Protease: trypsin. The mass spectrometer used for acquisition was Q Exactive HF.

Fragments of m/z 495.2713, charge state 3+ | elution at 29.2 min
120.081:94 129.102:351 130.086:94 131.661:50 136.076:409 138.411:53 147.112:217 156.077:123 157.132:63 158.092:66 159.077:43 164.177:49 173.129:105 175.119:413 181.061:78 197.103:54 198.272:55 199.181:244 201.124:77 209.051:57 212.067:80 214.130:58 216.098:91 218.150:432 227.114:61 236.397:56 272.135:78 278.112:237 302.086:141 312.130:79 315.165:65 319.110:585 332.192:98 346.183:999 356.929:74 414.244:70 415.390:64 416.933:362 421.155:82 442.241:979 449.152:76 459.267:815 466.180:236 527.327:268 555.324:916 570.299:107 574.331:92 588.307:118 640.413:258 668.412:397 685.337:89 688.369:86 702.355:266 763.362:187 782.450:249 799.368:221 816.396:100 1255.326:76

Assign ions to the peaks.
175.119 is y1, 346.183 is y3, 459.267 is y4, 588.307 is y5, 702.355 is y6, 816.396 is y7, 214.130 is b2, 442.241 is b4, 555.324 is b5, 668.412 is b6, 782.450 is b7, 158.092 is y1-NH3, 272.135 is y2-NH3, 570.299 is y5-H2O, 799.368 is y7-NH3, 197.103 is b2-NH3, 414.244 is a4, 527.327 is a5, 640.413 is a6

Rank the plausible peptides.
1. GRVEILNNELGNR: almost certain, 99%

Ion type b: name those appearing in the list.
b2, b4, b5, b6 and b7.

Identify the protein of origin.
Endoplasmic reticulum chaperone BIP (PF3D7_0917900, Q8I2X4), residues 48 to 60.

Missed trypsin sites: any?
Yes, 1; the enzyme did not cut after R2.